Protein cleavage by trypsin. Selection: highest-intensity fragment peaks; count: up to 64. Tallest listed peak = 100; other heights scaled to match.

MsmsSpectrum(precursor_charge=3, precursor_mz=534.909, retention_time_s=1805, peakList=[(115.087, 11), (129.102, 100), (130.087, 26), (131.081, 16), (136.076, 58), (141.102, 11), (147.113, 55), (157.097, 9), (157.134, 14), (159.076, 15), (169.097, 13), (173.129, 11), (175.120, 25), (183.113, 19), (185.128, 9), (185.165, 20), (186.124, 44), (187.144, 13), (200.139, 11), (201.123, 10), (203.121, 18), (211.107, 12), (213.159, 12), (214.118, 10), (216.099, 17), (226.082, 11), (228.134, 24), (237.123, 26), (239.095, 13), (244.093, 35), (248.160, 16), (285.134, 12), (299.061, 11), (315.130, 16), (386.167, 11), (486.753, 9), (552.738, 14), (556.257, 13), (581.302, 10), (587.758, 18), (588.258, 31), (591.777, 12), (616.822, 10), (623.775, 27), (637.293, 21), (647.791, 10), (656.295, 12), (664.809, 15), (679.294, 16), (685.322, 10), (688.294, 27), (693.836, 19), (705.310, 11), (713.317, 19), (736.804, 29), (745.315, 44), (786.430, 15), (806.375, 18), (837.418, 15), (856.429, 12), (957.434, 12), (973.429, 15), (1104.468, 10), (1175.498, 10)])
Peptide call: INEAAM(ox)GYKDDMTK
Chance of being right: 65%
Also possible: INEAAMGYKDDM(ox)TK (prob. 30%)
The peaks do not settle the modification site.
Interpreted peaks (top candidate):
y(1)-H2O: 129.102
y(1)-NH3: 130.087
Imm-Y: 136.076
y(1): 147.113
a(2): 200.139
b(2)-NH3: 211.107
b(2): 228.134
y(2): 248.160
int NEA: 315.130
int NEAA: 386.167
y(9)++: 552.738
y(10)-CH4SO++: 556.257
y(10)++: 588.258
y(11)-CH4SO++: 591.777
y(11)++: 623.775
y(12)-CH4SO++: 656.295
y(12)-H2O++: 679.294
y(12)++: 688.294
y(13)-CH4SO++: 713.317
y(13)-NH3++: 736.804
y(13)++: 745.315
y(8): 957.434
y(9): 1104.468
y(10): 1175.498